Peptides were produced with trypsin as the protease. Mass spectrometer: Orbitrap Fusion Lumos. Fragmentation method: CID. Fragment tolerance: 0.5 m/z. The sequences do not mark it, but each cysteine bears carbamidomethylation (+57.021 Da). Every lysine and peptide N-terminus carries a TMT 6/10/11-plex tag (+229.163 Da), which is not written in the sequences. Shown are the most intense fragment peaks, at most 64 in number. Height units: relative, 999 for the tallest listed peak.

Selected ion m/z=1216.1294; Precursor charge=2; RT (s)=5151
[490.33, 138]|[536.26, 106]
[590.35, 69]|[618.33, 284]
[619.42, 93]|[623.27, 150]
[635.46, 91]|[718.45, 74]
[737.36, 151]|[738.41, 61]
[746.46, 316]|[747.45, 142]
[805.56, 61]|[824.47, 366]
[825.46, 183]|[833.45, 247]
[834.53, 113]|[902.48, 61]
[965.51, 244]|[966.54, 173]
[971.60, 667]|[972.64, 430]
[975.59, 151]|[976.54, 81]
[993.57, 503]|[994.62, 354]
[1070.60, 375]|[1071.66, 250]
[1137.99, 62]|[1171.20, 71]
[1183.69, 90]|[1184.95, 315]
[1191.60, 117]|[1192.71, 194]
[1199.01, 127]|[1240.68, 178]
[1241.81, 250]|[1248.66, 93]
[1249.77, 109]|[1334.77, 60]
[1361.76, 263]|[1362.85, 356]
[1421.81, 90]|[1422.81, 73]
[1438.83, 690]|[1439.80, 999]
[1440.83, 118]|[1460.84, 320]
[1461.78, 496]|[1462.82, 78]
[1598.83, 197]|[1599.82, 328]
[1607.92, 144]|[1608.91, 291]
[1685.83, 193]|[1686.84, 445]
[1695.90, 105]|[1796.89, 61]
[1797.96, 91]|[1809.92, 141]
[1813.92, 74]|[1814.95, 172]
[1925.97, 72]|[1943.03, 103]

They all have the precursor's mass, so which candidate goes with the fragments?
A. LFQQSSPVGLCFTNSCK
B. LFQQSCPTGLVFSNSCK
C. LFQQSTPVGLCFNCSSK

Choice B, LFQQSCPTGLVFSNSCK. Matched b and y ions per candidate: 11 for A, 22 for B and 12 for C.

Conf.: high
Matched peaks:
536.26: y2
623.27: y3
737.36: y4
824.47: y5
971.60: y6
1070.60: y7
1183.69: y8
1240.68: y9
1438.83: y11
1598.83: y12
1685.83: y13
1813.92: y14
490.33: b2
618.33: b3
746.46: b4
833.45: b5
993.57: b6
1191.60: b8
1248.66: b9
1361.76: b10
1460.84: b11
1607.92: b12
1421.81: y11-NH3
1796.89: y14-NH3
975.59: b6-H2O
590.35: a3
718.45: a4
805.56: a5
965.51: a6
619.42: b3+i
738.41: y4+i
747.45: b4+i
825.46: y5+i
834.53: b5+i
972.64: y6+i
994.62: b6+i
1071.66: y7+i
1422.81: y11-NH3+i